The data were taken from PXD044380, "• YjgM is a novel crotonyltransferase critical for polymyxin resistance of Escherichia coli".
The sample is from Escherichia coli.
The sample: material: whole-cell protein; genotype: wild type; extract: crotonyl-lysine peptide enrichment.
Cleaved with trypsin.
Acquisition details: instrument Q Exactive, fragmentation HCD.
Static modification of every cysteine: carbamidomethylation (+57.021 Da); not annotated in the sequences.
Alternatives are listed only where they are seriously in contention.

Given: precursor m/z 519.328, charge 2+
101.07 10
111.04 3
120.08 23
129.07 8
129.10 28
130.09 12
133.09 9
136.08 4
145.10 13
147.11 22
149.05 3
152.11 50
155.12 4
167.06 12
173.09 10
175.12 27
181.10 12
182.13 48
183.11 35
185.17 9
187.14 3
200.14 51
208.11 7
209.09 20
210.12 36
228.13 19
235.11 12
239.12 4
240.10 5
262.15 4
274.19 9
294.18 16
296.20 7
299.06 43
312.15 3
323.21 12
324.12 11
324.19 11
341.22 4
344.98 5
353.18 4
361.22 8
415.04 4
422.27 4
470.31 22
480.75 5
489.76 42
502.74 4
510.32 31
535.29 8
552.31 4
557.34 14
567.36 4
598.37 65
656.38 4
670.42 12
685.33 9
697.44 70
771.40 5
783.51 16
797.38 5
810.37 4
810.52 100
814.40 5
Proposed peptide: QVIVQK[Crotonyl]VR, confident, 99%
Modifications: crotonylation on K6 | Molecular formula: C47H84N14O12 | Theoretical neutral mass: 1036.6393 Da | Matched intensity: 44% | Bond coverage: 6 of 7 | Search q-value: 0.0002 | Taxon: Escherichia coli | Precursor neutral mass: 1036.641 Da
Interpreted peaks: y1 (175.12), y2 (274.19), y3 (470.31), y4 (598.37), y5 (697.44), y6 (810.52), b2 (228.13), b3 (341.22), b2-H2O (210.12), b3-H2O (323.21), b3-NH3 (324.19), b4-H2O (422.27), a1 (101.07), a2 (200.14), p-H2O^2 (510.32), internal K[Crotonyl]V (296.20)